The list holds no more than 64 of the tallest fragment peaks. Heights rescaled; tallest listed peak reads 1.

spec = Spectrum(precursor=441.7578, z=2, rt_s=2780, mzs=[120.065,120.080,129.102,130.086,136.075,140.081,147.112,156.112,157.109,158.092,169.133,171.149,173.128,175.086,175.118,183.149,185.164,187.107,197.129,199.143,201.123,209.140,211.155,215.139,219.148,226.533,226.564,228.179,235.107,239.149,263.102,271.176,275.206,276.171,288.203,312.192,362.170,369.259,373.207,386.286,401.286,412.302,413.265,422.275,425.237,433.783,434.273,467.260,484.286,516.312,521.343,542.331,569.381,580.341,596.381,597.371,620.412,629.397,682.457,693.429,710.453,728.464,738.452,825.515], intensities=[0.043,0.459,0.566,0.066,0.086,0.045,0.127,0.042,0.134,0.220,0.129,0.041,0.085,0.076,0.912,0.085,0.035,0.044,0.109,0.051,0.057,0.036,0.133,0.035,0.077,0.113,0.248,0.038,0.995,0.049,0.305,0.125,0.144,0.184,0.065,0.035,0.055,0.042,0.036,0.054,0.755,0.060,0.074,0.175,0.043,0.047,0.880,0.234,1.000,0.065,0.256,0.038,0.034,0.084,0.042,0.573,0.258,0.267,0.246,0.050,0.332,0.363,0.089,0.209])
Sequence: DFVVFKK (likely, 70%); alternatively something unlisted (unlikely, 30%)
Observed mass: 881.501 Da
Labelled peaks:
m/z 235.107: a2
m/z 129.102: y1-H2O
m/z 120.080: imm F
m/z 263.102: b2
m/z 620.412: y5
m/z 521.343: y4
m/z 422.275: y3
m/z 275.206: y2
m/z 147.112: y1
m/z 130.086: y1-NH3
m/z 362.170: b3

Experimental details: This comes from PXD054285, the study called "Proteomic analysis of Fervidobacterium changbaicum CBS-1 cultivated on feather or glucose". The sample was obtained from Fervidobacterium changbaicum. Sample conditions: strain: CBS-1; genome: CP026721. Digest: trypsin. Which instrument? Orbitrap Exploris 480.